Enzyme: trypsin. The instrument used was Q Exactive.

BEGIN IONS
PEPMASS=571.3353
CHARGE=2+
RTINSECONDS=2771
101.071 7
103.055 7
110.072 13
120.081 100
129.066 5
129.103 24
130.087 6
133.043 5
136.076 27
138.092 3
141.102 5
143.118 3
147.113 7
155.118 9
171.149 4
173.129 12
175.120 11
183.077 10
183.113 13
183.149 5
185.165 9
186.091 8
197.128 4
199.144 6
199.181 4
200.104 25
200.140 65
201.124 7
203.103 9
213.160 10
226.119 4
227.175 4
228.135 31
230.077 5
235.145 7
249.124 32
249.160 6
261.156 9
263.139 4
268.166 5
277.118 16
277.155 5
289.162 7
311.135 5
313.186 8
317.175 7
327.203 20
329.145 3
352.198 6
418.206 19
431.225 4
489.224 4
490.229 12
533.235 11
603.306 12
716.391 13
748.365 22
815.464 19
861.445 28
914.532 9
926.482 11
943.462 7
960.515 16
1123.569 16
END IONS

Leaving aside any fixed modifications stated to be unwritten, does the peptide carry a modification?
No modification to report.

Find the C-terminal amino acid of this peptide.
K, lysine.

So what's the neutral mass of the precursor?
Applying (m/z − 1.00728) × 2 yields 1140.656 Da.

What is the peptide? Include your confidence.
NLVVILNDNK - 99%

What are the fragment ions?
200.140 (a2); 228.135 (b2); 129.103 (y1-H2O); 327.203 (b3); 815.464 (y7); 716.391 (y6); 603.306 (y5); 490.229 (y4); 914.532 (y8); 261.156 (y2); 147.113 (y1); 130.087 (y1-NH3)
Likely interfering peptide: FEAQIYVLSKDEGGR/3 at m/z 571.30, with 175.120 (y1); 277.118 (b2); 289.162 (y3); 418.206 (y4); 533.235 (y5); 861.445 (y8); 960.515 (y9); 1123.569 (y10)